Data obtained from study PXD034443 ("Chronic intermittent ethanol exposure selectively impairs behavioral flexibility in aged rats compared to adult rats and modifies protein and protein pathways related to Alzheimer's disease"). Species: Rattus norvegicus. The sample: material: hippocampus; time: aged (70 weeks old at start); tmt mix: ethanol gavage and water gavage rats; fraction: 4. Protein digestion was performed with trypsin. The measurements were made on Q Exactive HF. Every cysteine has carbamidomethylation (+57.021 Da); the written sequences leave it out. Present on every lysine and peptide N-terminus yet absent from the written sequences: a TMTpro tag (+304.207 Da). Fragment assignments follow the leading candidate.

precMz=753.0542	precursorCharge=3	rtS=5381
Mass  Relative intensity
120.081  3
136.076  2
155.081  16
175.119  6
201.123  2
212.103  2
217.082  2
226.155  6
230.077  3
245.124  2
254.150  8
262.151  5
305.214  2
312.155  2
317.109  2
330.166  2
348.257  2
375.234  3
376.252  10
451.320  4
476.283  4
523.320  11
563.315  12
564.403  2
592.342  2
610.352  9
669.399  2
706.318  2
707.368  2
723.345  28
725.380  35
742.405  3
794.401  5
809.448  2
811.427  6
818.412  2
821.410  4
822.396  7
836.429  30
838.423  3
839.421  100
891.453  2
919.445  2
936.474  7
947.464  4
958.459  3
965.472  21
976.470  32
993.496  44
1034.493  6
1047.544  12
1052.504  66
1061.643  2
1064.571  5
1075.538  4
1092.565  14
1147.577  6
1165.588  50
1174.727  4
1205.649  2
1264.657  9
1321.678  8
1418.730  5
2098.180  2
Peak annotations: {"imm F": 120.081, "int(PG)": 155.081, "y1": 175.119, "int(LS)": 201.123, "int(NP)": 212.103, "int(SE)": 217.082, "int(DN)": 230.077, "y2-NH3": 245.124, "int(PGV)": 254.150, "y2": 262.151, "intact tag": 305.214, "int(LSE-H2O)": 312.155, "int(SDN)": 317.109, "int(LSE)": 330.166, "a1": 348.257, "y3": 375.234, "b1": 376.252, "y4": 476.283, "b2": 523.320, "y5": 563.315, "b3-H2O": 592.342, "b3": 610.352, "y6-NH3": 706.318, "b4-H2O": 707.368, "y6": 723.345, "b4": 725.380, "a5": 811.427, "y7-H2O": 818.412, "b5-H2O": 821.410, "b5-NH3": 822.396, "y7": 836.429, "b5": 839.421, "b6-NH3": 919.445, "b6": 936.474, "y8-H2O": 947.464, "y8": 965.472, "b7-NH3": 976.470, "b7": 993.496, "y9-H2O": 1034.493, "y9": 1052.504, "a8": 1064.571, "b8-NH3": 1075.538, "b8": 1092.565, "y10-H2O": 1147.577, "y10": 1165.588, "b9": 1205.649, "y11": 1264.657, "y12": 1321.678, "y13": 1418.730}
Plausible peptides:
  AFSDNPGVLSELCSTLSR - near certain, 99%
Mods: only the fixed ones | Monoisotopic mass: 2256.1381 Da | Error: +1.2 ppm | Share of listed intensity explained: 92% | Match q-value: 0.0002 | Species: Rattus norvegicus | Residues whose order the peaks leave open: none